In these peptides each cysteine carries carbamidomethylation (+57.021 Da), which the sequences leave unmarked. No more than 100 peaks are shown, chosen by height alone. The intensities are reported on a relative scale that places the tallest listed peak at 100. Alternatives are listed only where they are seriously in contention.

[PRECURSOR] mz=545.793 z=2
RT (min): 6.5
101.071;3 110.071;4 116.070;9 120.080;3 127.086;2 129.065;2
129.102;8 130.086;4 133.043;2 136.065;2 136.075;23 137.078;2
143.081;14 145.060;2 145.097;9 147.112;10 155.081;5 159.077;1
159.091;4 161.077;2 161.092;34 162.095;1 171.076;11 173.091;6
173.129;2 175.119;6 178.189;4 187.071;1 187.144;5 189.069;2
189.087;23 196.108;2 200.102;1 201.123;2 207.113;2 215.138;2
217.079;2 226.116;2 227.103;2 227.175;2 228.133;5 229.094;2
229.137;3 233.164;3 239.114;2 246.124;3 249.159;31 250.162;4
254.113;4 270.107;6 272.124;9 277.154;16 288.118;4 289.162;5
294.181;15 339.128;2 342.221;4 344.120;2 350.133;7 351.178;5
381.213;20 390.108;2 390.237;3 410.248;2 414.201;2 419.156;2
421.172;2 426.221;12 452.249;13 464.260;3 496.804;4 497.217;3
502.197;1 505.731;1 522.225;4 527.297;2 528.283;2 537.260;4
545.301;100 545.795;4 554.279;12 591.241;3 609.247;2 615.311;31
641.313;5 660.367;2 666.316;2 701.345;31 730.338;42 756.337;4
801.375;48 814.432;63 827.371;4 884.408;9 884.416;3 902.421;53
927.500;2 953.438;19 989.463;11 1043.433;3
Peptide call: YILFQHGGR (almost certain)
Chemical formula: C51H75N15O12
Bonds covered: 7 of 8
Measured neutral mass: 1089.571 Da
Residues whose order the peaks leave open: none
Annotated peaks: 175.12 y1, 289.16 y3, 426.22 y4, 554.28 y5, 701.35 y6, 351.18 y6 2+, 814.43 y7, 927.50 y8, 464.26 y8 2+, 277.15 b2, 390.24 b3, 537.26 y5-NH3, 249.16 a2, 545.80 prec 2+, 101.07 immonium Q, 110.07 immonium H, 120.08 immonium F, 136.08 immonium Y, 137.08 immonium Y 13C, 250.16 a2 13C

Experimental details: Conditions of this sample: material: cells. The enzyme used for digestion was trypsin. Acquisition was done on Orbitrap Fusion Lumos.